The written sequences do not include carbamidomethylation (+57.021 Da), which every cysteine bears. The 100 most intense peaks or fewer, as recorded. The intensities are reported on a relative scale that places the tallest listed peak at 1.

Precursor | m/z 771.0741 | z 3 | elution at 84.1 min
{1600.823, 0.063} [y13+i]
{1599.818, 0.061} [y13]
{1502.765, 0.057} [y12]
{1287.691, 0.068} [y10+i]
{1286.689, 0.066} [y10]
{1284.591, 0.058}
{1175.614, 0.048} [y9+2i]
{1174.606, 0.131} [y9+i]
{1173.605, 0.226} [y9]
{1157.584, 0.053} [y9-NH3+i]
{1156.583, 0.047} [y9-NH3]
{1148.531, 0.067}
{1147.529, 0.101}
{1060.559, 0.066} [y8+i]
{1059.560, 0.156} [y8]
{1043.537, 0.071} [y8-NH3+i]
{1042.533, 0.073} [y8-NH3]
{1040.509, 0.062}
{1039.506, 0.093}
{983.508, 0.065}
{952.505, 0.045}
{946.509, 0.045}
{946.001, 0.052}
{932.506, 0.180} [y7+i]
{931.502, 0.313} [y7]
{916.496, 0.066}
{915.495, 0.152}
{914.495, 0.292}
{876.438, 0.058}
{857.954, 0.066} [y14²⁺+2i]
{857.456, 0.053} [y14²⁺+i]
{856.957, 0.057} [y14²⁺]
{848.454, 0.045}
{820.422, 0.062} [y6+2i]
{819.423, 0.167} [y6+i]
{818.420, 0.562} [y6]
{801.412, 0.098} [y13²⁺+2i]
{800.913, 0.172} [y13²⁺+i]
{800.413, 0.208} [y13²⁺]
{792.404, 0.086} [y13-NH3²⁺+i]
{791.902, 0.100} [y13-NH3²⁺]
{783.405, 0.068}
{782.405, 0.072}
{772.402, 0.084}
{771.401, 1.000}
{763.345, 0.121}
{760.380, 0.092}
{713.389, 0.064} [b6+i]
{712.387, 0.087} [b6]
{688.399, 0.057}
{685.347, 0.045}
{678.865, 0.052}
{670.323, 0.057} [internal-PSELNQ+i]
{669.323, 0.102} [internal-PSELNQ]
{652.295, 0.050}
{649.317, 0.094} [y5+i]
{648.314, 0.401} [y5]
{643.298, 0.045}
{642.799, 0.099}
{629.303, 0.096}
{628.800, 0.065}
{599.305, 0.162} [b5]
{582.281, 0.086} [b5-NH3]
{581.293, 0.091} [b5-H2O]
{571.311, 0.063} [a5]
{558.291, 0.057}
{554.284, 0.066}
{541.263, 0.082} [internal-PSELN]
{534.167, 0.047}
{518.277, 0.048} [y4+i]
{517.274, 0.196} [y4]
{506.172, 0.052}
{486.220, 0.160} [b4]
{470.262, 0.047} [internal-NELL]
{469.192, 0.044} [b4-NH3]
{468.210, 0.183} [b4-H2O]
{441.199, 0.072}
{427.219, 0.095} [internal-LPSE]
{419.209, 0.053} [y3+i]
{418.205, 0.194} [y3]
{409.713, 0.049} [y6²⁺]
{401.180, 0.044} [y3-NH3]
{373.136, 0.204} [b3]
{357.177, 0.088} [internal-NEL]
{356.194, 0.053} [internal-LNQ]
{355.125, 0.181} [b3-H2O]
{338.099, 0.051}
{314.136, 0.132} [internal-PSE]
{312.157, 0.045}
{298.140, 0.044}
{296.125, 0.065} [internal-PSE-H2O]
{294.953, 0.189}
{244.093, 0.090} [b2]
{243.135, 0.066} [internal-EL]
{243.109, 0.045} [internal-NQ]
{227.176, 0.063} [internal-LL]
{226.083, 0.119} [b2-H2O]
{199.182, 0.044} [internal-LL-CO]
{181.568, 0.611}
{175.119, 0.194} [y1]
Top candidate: ENELLLPSELNQLK[Acetyl]MVNER (prob. 99%)
Formula: C99H167N27O34S; Bonds covered: 15 of 18; Residues the ladder does not order: E1-N2, S8-E9, N17-E18

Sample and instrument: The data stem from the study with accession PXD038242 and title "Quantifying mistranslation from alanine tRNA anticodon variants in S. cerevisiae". The biological material was derived from Saccharomyces cerevisiae. The sample: material: cells; medium: medium lacking leucine and uracil. The peptides result from digestion with trypsin. Fragmentation by HCD; spectra measured on Orbitrap Eclipse.